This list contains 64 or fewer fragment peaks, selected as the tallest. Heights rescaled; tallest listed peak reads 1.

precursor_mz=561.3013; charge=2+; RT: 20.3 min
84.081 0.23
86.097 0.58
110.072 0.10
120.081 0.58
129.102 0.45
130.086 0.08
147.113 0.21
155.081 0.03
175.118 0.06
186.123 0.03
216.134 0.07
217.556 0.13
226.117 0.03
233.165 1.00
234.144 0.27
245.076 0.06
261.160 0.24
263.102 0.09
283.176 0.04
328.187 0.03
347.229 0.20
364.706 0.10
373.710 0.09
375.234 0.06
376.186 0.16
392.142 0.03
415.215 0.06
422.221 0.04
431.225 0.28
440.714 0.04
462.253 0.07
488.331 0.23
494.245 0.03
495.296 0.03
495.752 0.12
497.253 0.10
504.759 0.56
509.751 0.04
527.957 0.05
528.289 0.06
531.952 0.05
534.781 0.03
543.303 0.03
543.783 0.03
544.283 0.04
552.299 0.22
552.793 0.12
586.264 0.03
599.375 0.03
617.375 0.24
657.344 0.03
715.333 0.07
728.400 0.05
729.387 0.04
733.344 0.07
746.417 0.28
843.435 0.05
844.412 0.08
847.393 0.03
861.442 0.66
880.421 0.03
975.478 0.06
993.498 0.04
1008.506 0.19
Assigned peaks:
147.113,y1 +K
488.331,y4 +GRK
617.375,y5 +E
746.417,y6 +E
373.710,y6++
861.442,y7 +D
431.225,y7++
1008.506,y8 +F
504.759,y8++
261.160,b2 +LF
376.186,b3 +D
847.393,b7
975.478,b8 +K
129.102,y1-H2O
130.086,y1-NH3
728.400,y6-H2O
729.387,y6-NH3
364.706,y6-H2O++
843.435,y7-H2O
844.412,y7-NH3
422.221,y7-H2O++
495.752,y8-H2O++
233.165,a2
552.299,prec-H2O++
552.793,prec-NH3++
245.076,internal DE
263.102,internal FD
392.142,internal FDE
84.081,immonium K-NH3
86.097,immonium L/I
120.081,immonium F
Best match: LFDEEGRKK (99%)
Molecular formula: C49H80N14O16 | Mass error: +0.3 ppm | Share of listed intensity explained: 78% | Cleavages seen: 7 of 8 | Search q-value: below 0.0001 | Precursor neutral mass: 1120.588 Da

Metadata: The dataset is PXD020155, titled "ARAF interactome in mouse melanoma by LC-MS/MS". Organism: Mus musculus. Experimental condition: strain: NRAS-mutated mouse melanoma cells; material: cultured melanoma cells; medium: HAM F-12 with 10% fetal bovine serum; extract: anti-ARAF immunoprecipitation, on-bead tryptic digest. Digestion was done with trypsin. Instrument: Q Exactive HF-X; fragmentation: HCD.